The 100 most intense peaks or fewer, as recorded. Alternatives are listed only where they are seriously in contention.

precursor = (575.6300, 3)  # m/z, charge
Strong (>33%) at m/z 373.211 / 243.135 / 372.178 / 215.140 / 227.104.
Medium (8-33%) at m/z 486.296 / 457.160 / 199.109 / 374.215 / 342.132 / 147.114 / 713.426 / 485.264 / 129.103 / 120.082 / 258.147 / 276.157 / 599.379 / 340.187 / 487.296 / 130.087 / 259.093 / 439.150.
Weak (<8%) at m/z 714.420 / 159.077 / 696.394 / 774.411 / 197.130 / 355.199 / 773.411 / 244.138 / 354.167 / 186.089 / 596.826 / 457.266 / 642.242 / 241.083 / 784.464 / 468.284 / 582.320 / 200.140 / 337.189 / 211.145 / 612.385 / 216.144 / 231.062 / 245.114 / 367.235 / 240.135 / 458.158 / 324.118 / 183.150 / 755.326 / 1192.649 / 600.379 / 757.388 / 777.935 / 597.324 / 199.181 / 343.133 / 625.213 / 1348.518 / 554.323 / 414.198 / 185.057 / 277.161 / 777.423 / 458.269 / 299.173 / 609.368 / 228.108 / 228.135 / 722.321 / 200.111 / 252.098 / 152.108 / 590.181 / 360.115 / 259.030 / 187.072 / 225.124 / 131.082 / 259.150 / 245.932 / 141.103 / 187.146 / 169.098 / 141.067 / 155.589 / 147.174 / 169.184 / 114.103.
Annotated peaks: 147.114 -> y1; 276.157 -> y2; 373.211 -> y3; 486.296 -> y4; 599.379 -> y5; 713.426 -> y6; 784.464 -> y7; 243.135 -> b2; 372.178 -> b3; 485.264 -> b4; 582.320 -> b5; 129.103 -> y1-H2O; 130.087 -> y1-NH3; 258.147 -> y2-H2O; 355.199 -> y3-H2O; 468.284 -> y4-H2O; 696.394 -> y6-NH3; 225.124 -> b2-H2O; 354.167 -> b3-H2O; 215.140 -> a2; 457.266 -> a4; 554.323 -> a5; 159.077 -> internal-DA-CO; 183.150 -> internal-LP-CO; 186.089 -> internal-AN; 187.072 -> internal-DA; 199.109 -> internal-PE-CO; 200.140 -> internal-NL-CO; 211.145 -> internal-LP; 227.104 -> internal-PE; 228.135 -> internal-NL; 231.062 -> internal-DD; 241.083 -> internal-EE-H2O; 259.093 -> internal-EE; 299.173 -> internal-ANL; 324.118 -> internal-PED-H2O; 340.187 -> internal-ELP; 342.132 -> internal-PED; 414.198 -> internal-DANL; 457.160 -> internal-PEDD; 642.242 -> internal-PEDDAN; 200.111 -> internal-PE-CO 13C; 216.144 -> a2 13C; 228.108 -> internal-PE 13C; 244.138 -> b2 13C; 259.150 -> y2-H2O 13C; 277.161 -> y2 13C; 343.133 -> internal-PED 13C; 374.215 -> y3 13C; 458.269 -> a4 13C; 487.296 -> y4 13C; 600.379 -> y5 13C
Sequence: LEELPEDDANLLPEK
Reliability: 0.99
Mods: none; Formula: C75H121N17O29; Mass error: +9.6 ppm; Bonds covered: 11 of 14; Species: Homo sapiens; Measured neutral mass: 1723.868 Da

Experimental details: The sample under study is from Homo sapiens. The enzyme used for digestion was trypsin. The experiment used HCD for fragmentation.